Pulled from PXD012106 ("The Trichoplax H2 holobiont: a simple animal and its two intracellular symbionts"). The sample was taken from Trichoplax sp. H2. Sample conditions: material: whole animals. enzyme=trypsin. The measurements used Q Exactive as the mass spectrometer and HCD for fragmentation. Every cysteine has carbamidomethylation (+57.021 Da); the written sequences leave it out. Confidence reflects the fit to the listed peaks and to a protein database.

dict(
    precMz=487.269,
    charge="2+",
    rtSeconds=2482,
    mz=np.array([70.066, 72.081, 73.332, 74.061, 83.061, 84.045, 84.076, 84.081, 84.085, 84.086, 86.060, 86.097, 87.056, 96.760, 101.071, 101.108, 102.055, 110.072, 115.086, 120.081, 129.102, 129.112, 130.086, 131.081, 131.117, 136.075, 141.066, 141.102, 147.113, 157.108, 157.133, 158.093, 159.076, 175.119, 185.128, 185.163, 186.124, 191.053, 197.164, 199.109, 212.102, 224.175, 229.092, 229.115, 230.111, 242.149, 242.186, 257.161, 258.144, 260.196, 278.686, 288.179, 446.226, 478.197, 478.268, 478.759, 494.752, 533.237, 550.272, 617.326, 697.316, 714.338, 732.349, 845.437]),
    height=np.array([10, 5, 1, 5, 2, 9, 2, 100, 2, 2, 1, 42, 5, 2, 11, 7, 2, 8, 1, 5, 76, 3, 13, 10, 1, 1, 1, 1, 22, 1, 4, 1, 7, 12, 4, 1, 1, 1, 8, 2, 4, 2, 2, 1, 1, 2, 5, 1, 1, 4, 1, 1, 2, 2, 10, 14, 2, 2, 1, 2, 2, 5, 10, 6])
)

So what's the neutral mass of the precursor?
Mass (neutral) 972.523 Da, computed as (m/z − 1.00728) × 2.

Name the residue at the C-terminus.
K = lysine.

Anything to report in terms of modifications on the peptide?
No, there is none to report.

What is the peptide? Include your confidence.
KLDENNLK, 99%

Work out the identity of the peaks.
84.045 immonium E-H2O, 84.081 immonium K-NH3, 86.097 immonium L/I, 87.056 immonium N, 101.108 a1, 102.055 immonium E, 129.102 y1-H2O, 130.086 y1-NH3, 147.113 y1, 224.175 b2-H2O, 242.186 b2, 260.196 y2, 478.268 prec-H2O++, 478.759 prec-NH3++, 617.326 y5, 697.316 b6-NH3, 714.338 b6, 732.349 y6, 845.437 y7